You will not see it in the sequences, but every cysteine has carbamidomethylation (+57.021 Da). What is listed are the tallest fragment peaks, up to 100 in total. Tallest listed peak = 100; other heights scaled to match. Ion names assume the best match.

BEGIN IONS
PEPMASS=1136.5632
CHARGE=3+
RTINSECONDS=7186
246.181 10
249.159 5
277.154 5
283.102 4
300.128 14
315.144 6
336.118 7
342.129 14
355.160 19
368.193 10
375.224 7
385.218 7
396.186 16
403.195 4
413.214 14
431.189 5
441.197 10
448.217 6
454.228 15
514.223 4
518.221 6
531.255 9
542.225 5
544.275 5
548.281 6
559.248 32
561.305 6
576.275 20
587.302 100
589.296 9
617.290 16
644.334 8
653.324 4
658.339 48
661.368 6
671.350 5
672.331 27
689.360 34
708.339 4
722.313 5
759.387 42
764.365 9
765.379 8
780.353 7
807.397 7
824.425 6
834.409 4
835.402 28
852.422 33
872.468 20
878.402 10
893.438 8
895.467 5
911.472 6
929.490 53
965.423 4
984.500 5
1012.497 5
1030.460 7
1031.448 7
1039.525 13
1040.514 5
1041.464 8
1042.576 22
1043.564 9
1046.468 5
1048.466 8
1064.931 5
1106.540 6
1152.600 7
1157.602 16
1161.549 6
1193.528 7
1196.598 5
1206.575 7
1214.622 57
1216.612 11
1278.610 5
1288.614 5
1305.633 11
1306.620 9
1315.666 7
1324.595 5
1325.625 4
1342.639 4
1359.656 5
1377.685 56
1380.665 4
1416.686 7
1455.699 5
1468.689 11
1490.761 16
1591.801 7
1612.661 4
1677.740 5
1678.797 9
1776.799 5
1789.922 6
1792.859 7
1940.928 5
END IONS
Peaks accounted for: y5+ (587.302), y12+ (1214.622), y13+ (1377.685), y9+ (929.490), y6+ (658.339), y7+ (759.387), b6+ (689.360), b7+ (852.422), b5-NH3+ (559.248), b7-NH3+ (835.402), b6-NH3+ (672.331), y10+ (1042.576), y8+ (872.468), b5+ (576.275), internal PEQ (355.160), y11+ (1157.602), y14+ (1490.761), internal PEQVY (617.290), b4-NH3+ (396.186), internal PEQV (454.228), b4+ (413.214), internal PDE (342.129), b3+ (300.128), b11+ (1305.633), b12+ (1468.689), internal PDEV (441.197), y2+ (246.181), a4+ (385.218), internal YGD (336.118), y3+ (375.224), y15+ (1591.801), y25++ (1416.686), b10+ (1206.575), y9-H2O+ (911.472), a7+ (824.425), internal YPEQ (518.221), a6+ (661.368), internal GNIY (448.217), a5+ (548.281), internal IY-CO (249.159), internal IY (277.154), y12-H2O+ (1196.598), y23++ (1278.610), b11-NH3+ (1288.614), b6-H2O+ (671.350), b7-H2O+ (834.409), b3-NH3+ (283.102)
First choice: QGNIYIYPEQVYFNSTLYGDLGLTAPDEVK
P(correct): 99%
Mods: none | Formula: C157H231N35O50 | Theoretical neutral mass: 3406.6609 Da | Matched intensity: 72% | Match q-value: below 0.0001 | Taxon: Bacillus atrophaeus | Measured neutral mass: 3406.668 Da

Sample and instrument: Taxonomy: Bacillus atrophaeus ATCC 9372. Experimental condition: strain: ATCC 9372; material: spores; extract: SDS-PAGE single band, trypsin digest. Proteins were cut into peptides with trypsin. The mass spectrometer was Q Exactive HF.